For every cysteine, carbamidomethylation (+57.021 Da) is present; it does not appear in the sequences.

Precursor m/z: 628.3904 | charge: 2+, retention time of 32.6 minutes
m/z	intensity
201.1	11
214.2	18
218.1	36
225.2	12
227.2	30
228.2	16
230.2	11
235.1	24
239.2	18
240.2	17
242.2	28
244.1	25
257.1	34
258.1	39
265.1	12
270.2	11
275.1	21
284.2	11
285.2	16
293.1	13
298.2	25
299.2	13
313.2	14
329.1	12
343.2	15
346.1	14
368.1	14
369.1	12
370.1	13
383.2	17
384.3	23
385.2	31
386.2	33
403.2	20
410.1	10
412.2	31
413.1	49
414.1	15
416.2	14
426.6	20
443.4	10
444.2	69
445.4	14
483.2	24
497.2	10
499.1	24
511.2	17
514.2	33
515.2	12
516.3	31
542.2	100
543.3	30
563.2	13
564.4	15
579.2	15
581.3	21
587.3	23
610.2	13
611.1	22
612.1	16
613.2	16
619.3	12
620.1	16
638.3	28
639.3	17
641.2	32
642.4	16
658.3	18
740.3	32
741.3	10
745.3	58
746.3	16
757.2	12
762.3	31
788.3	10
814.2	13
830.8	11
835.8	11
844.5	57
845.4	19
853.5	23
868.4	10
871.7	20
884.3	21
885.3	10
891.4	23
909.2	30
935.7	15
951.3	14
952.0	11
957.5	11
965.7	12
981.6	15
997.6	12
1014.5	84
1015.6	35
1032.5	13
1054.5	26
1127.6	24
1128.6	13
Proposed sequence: KIGLVSAALQQK
Confidence in the match: 0.99
Chemical formula: C56H102N16O16
Bond coverage: 10 of 11
Measured neutral mass: 1254.766 Da
Ions assigned: 1014.5 -> y10; 745.3 -> y7; 844.5 -> y8; 1015.6 -> y10+i; 257.1 -> y2-18; 740.3 -> b8; 385.2 -> y3-18; 412.2 -> b4; 516.3 -> y4; 242.2 -> b2; 1127.6 -> y11; 483.2 -> a5; 587.3 -> y5; 384.3 -> a4; 853.5 -> b9; 275.1 -> y2; 403.2 -> y3; 845.4 -> y8+i; 658.3 -> y6; 214.2 -> a2; 511.2 -> b5; 746.3 -> y7+i; 981.6 -> b10; 1128.6 -> y11+i; 225.2 -> b2-17; 619.3 -> precursor-18^2; 957.5 -> y9; 741.3 -> b8+i

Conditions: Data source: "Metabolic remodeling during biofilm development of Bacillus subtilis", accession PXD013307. Sample organism: Bacillus subtilis subsp. subtilis NCIB 3610 = ATCC 6051 = DSM 10. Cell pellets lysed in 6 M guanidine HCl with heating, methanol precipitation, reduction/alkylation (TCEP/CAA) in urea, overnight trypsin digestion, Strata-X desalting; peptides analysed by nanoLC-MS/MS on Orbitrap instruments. The sample: strain: NCIB 3610; material: pellicle biofilm cells; time: 28 h. Enzyme: trypsin. Fragmentation method: HCD. Low-resolution MS/MS; allow 0.5 m/z on fragment masses.